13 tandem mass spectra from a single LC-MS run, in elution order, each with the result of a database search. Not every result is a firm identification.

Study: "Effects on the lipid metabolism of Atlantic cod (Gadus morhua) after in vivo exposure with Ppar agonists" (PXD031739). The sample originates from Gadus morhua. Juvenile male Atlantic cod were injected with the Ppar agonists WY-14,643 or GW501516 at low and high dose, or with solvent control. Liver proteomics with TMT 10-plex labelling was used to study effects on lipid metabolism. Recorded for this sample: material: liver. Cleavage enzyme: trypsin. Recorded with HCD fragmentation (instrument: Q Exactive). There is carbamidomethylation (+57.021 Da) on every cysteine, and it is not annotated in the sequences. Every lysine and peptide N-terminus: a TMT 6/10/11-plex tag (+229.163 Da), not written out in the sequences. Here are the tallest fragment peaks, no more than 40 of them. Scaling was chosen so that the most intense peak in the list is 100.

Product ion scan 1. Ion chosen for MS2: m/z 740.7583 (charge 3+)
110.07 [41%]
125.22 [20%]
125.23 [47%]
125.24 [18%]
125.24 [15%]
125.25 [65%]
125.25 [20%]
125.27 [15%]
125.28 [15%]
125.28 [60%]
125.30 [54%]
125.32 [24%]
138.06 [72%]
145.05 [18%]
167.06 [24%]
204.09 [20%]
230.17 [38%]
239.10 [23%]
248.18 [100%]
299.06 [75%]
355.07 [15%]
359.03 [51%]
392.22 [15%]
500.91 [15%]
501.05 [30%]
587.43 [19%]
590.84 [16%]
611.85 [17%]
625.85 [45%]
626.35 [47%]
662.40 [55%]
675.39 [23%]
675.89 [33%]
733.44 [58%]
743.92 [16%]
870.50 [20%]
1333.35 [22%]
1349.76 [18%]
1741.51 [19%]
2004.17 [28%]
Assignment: KPFTCSAVHAGGTAK selected as M+1
Match probability: 90%
Explained peaks:
- 110.07: H immonium
- 230.17: cleaved tag
- 587.43: b1
- 625.85: b7^2+
- 626.35: b7^2+ M+1
- 662.40: y5
- 675.39: b8^2+
- 675.89: b8^2+ M+1
- 733.44: y6
- 743.92: b9^2+
- 870.50: y7
- 1349.76: b8

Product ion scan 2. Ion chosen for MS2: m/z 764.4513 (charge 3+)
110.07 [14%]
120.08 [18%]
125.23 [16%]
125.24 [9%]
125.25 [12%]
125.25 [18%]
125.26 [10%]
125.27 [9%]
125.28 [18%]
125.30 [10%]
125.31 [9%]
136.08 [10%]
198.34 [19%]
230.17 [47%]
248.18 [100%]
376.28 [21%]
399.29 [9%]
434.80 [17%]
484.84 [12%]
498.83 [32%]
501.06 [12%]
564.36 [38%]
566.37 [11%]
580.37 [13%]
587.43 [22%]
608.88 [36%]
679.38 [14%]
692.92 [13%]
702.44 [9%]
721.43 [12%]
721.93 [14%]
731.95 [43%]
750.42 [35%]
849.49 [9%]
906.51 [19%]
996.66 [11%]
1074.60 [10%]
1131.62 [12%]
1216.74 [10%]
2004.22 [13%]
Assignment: KPLAQYGPAGVADSTK selected as M+1
Match probability: 99%
Explained peaks:
- 136.08: Y immonium
- 230.17: cleaved tag
- 376.28: y1
- 399.29: b3^2+
- 434.80: b4^2+
- 498.83: b5^2+
- 564.36: y3
- 580.37: b6^2+
- 587.43: b1
- 608.88: b7^2+
- 679.38: y4
- 692.92: b9^2+
- 721.43: b10^2+
- 721.93: b10^2+ M+1
- 750.42: y5
- 849.49: y6
- 906.51: y7
- 996.66: b5
- 1074.60: y9
- 1131.62: y10
- 1216.74: b7

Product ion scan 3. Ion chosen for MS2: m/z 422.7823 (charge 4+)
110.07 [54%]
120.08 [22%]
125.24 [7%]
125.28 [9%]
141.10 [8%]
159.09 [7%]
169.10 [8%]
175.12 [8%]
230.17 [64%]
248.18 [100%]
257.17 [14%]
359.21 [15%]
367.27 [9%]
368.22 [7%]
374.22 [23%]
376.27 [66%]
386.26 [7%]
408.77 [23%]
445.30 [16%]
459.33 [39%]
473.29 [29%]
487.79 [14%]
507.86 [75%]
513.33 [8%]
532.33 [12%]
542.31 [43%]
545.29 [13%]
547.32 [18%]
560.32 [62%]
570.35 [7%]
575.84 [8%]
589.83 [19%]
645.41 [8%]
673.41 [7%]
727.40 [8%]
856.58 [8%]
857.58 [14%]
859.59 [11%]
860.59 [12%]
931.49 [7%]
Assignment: SGVSLPALKK selected as M+1
Match probability: 99%
Explained peaks:
- 141.10: internal-PA-CO
- 169.10: internal-PA
- 230.17: cleaved tag
- 367.27: y2^2+
- 374.22: b2
- 376.27: y1
- 445.30: a3
- 459.33: y4^2+
- 473.29: b3
- 507.86: y5^2+
- 532.33: a4
- 542.31: b4-H2O
- 560.32: b4
- 645.41: a5
- 673.41: b5

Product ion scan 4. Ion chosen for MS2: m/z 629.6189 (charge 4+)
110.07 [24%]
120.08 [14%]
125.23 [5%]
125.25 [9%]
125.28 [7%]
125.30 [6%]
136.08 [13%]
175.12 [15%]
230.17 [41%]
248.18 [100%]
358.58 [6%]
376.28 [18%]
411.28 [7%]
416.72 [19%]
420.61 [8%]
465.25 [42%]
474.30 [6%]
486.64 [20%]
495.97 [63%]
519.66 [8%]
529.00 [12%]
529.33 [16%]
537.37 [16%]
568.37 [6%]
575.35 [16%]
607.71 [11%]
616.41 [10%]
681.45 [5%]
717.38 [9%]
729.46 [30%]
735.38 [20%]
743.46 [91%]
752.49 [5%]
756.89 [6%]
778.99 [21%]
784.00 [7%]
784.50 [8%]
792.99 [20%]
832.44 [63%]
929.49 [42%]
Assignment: KKEWPEVPPCTSVLR selected as M+2
Match probability: 99%
Explained peaks:
- 175.12: y1
- 230.17: cleaved tag
- 358.58: b3^3+
- 416.72: y7^2+
- 420.61: b4^3+
- 465.25: y8^2+
- 474.30: y4
- 495.97: b6^3+
- 529.00: b7^3+
- 529.33: b7^3+ M+1
- 537.37: b3^2+
- 575.35: y5
- 717.38: y6-H2O
- 735.38: y6
- 743.46: b6^2+
- 792.99: b7^2+
- 832.44: y7
- 929.49: y8

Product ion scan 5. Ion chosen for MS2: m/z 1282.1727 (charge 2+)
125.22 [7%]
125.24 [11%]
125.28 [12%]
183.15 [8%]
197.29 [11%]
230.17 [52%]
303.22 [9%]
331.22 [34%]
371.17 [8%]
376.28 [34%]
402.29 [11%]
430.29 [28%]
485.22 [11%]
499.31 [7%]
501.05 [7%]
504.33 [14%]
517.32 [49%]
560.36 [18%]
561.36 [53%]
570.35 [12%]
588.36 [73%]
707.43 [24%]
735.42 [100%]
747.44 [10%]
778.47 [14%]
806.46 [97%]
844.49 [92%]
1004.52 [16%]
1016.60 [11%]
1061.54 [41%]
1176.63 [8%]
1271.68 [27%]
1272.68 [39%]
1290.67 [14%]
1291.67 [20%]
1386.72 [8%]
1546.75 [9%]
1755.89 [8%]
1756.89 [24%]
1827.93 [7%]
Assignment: TVSAFAPICNPIGCPWGQK selected as M+2
Match probability: 65%
Could also be: TVSAFAPICN[Deamidated]PIGCPWGQK selected as M+1 (confidence 30%)
A deamidated peptide is hard to tell from a heavier isotope of the unmodified one.
Explained peaks under the best match:
- 230.17: cleaved tag
- 303.22: a1
- 331.22: b1
- 371.17: internal-PIC
- 376.28: y1
- 402.29: a2
- 430.29: b2
- 485.22: internal-PICN
- 499.31: b3-H2O
- 504.33: y2
- 517.32: b3
- 560.36: a4
- 561.36: y3
- 570.35: b4-H2O
- 588.36: b4
- 707.43: a5
- 735.42: b5
- 747.44: y4
- 778.47: a6
- 806.46: b6
- 844.49: y5
- 1004.52: y6
- 1016.60: b8
- 1061.54: y7
- 1176.63: b9
- 1271.68: y9
- 1272.68: y9 M+1
- 1290.67: b10
- 1291.67: b10 M+1
- 1755.89: y13
- 1756.89: y13 M+1

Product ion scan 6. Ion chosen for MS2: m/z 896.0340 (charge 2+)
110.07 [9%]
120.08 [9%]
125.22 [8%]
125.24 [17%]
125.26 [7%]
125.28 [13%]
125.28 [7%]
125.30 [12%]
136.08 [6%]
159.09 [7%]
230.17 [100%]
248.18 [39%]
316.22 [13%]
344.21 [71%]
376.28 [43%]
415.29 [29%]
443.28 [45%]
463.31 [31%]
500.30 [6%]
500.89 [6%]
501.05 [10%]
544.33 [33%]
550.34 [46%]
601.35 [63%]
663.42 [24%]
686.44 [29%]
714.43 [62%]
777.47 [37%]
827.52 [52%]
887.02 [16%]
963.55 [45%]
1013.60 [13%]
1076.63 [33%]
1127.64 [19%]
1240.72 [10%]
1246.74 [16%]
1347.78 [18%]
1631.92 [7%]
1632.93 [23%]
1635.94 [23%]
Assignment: NVTGILWNLSSK selected as M+1
Match probability: 99%
Explained peaks:
- 159.09: W immonium
- 230.17: cleaved tag
- 316.22: a1
- 344.21: b1
- 376.28: y1
- 415.29: a2
- 443.28: b2
- 463.31: y2
- 544.33: b3
- 550.34: y3
- 601.35: b4
- 663.42: y4
- 686.44: a5
- 714.43: b5
- 777.47: y5
- 827.52: b6
- 887.02: prec-NH3^2+
- 963.55: y6
- 1013.60: b7
- 1076.63: y7
- 1127.64: b8
- 1240.72: b9
- 1246.74: y9
- 1347.78: y10

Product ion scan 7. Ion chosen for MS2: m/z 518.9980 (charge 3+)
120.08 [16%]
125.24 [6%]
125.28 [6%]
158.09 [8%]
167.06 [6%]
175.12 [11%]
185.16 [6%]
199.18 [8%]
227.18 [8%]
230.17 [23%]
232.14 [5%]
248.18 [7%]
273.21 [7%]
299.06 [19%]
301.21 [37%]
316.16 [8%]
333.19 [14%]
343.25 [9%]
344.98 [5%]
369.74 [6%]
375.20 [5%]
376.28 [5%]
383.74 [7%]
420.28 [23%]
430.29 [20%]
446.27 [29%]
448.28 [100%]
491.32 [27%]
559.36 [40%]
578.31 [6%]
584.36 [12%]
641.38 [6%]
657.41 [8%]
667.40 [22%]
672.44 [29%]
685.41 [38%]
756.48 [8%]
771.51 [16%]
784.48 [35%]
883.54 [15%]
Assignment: ISPGTVVILLTGR
Match probability: 99%
Explained peaks:
- 158.09: y1-NH3
- 175.12: y1
- 199.18: internal-IL-CO
- 227.18: internal-IL
- 230.17: cleaved tag
- 232.14: y2
- 316.16: y3-NH3
- 333.19: y3
- 343.25: b1
- 430.29: b2
- 446.27: y4
- 559.36: y5
- 584.36: b4
- 657.41: a5
- 667.40: b5-H2O
- 672.44: y6
- 685.41: b5
- 756.48: a6
- 771.51: y7
- 784.48: b6
- 883.54: b7

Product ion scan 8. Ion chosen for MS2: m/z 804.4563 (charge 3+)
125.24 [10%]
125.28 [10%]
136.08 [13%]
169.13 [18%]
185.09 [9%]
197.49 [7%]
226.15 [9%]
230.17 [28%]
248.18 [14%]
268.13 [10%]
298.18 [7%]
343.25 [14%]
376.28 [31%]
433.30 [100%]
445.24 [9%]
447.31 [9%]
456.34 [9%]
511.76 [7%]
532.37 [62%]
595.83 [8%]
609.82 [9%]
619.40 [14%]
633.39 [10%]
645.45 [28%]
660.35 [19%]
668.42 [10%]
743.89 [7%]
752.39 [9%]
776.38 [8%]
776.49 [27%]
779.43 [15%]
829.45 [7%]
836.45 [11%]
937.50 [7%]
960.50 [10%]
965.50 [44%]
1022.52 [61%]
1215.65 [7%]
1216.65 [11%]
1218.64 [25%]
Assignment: LLYCGEGPVTTTLMLVGK selected as M+1
Match probability: 99%
Explained peaks:
- 136.08: Y immonium
- 230.17: cleaved tag
- 298.18: internal-PVT
- 343.25: b1
- 376.28: y1
- 433.30: y2
- 456.34: b2
- 532.37: y3
- 619.40: b3
- 645.45: y4
- 776.49: y5
- 779.43: b4
- 836.45: b5
- 937.50: a6
- 965.50: b6
- 1022.52: b7
- 1218.64: b9

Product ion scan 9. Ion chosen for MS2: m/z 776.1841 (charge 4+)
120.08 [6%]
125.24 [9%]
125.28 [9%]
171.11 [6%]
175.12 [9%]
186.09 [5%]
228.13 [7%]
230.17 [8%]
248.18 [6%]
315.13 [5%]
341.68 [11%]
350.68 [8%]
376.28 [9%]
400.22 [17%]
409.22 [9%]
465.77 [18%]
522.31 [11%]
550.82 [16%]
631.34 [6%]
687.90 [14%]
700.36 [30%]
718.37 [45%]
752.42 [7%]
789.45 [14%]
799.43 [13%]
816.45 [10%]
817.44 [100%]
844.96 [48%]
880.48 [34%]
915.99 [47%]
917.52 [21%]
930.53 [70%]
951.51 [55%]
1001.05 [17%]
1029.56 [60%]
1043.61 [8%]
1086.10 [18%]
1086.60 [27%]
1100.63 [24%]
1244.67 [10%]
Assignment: GWGTSVIIGVAAAGQEISTRPFQLVTGR selected as M+1
Match probability: 99%
Explained peaks:
- 120.08: F immonium
- 171.11: internal-IG
- 175.12: y1
- 186.09: internal-GQ
- 228.13: internal-GVA
- 230.17: cleaved tag
- 315.13: internal-GQE
- 631.34: b4
- 687.90: y12^2+
- 700.36: b5-H2O
- 718.37: b5
- 752.42: y13^2+
- 789.45: a6
- 799.43: b6-H2O
- 816.45: y14^2+
- 817.44: b6
- 844.96: y15^2+
- 880.48: y16^2+
- 915.99: y17^2+
- 917.52: y8
- 930.53: b7
- 951.51: y18^2+
- 1001.05: y19^2+
- 1029.56: y20^2+
- 1043.61: b8
- 1086.10: y21^2+
- 1086.60: y21^2+ M+1
- 1100.63: b9
- 1244.67: y11-NH3

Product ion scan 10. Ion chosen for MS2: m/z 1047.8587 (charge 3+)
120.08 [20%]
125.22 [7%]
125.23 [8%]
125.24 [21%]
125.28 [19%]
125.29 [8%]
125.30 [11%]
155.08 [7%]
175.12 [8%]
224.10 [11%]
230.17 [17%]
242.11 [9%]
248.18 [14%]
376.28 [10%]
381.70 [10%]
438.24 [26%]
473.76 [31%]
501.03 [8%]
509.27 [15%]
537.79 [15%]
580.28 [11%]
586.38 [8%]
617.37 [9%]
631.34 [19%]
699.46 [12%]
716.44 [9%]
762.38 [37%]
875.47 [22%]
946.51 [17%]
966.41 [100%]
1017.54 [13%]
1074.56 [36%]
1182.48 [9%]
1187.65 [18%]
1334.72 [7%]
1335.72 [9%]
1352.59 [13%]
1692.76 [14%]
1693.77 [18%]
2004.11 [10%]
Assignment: CLQMLAAGLFLPGSVGITDPCESGNFR selected as M+2
Match probability: 99%
Explained peaks:
- 120.08: F immonium
- 155.08: internal-PG
- 175.12: y1
- 224.10: internal-PGS-H2O
- 230.17: cleaved tag
- 242.11: internal-PGS
- 580.28: y5
- 631.34: b3
- 762.38: b4
- 875.47: b5
- 946.51: b6
- 966.41: y8
- 1017.54: b7
- 1074.56: b8
- 1182.48: y10
- 1187.65: b9
- 1334.72: b10
- 1335.72: b10 M+1
- 1352.59: y12
- 1692.76: y16
- 1693.77: y16 M+1

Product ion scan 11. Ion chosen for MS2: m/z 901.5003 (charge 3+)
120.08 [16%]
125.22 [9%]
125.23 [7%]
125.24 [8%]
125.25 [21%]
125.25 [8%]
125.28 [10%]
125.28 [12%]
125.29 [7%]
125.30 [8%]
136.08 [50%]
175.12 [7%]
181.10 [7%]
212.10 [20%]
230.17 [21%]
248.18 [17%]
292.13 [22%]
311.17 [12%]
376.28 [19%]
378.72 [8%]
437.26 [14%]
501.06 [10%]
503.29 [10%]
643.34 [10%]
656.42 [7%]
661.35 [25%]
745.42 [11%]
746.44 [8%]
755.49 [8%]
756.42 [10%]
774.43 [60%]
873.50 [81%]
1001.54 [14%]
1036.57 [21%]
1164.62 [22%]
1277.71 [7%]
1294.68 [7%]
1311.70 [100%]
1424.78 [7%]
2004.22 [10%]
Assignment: AWSSIVYQLIPNVQQLETNLR selected as M+1
Match probability: 99%
Explained peaks:
- 136.08: Y immonium
- 175.12: y1
- 212.10: internal-PN
- 230.17: cleaved tag
- 292.13: internal-YQ
- 311.17: internal-PNV
- 503.29: y4
- 643.34: b4-H2O
- 661.35: b4
- 745.42: y6
- 746.44: a5
- 756.42: b5-H2O
- 774.43: b5
- 873.50: b6
- 1001.54: y8
- 1036.57: b7
- 1164.62: b8
- 1277.71: b9
- 1294.68: y11-NH3
- 1311.70: y11
- 1424.78: y12

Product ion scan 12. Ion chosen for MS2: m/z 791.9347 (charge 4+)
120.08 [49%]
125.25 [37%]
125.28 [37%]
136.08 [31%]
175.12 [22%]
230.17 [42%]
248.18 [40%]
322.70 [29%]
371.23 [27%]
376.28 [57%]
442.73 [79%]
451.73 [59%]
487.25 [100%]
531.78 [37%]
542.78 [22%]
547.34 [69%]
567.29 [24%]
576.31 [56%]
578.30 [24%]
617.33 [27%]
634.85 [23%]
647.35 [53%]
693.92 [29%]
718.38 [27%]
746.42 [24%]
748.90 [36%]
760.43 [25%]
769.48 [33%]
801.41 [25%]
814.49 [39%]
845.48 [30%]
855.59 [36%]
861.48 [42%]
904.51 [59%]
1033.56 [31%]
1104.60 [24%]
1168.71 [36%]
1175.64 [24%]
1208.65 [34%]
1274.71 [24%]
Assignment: MAAGGTTTAAAATATAAVAVVAATATIAGTATAR selected as M+2
Match probability: 90%
Explained peaks:
- 175.12: y1
- 230.17: cleaved tag
- 576.31: y6
- 617.33: b5
- 647.35: y7
- 718.38: b6
- 760.43: y8
- 801.41: b7-H2O
- 861.48: y9
- 1033.56: y11
- 1104.60: y12
- 1175.64: y13
- 1274.71: y14

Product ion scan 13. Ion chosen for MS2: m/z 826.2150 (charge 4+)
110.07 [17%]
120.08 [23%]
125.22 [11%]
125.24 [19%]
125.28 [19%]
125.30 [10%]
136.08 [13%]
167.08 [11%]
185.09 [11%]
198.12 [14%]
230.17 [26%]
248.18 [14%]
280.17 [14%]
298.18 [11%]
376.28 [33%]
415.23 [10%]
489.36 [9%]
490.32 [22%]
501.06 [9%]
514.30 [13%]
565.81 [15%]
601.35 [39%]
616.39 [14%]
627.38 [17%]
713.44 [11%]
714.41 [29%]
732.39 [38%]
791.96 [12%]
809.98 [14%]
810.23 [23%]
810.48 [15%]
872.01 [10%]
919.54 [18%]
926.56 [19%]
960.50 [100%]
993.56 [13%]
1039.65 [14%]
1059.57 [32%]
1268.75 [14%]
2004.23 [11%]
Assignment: GISNMLDVPSLFTLSNITQLVLSHNK selected as M+2
Match probability: 85%
Explained peaks:
- 110.07: H immonium
- 120.08: F immonium
- 167.08: internal-PS-H2O
- 185.09: internal-PS
- 230.17: cleaved tag
- 280.17: internal-PSL-H2O
- 298.18: internal-PSL
- 376.28: y1
- 490.32: y2
- 601.35: b4
- 627.38: y3
- 714.41: y4
- 732.39: b5
- 791.96: y12^2+
- 926.56: y6
- 960.50: b7
- 1039.65: y7
- 1059.57: b8
- 1268.75: y9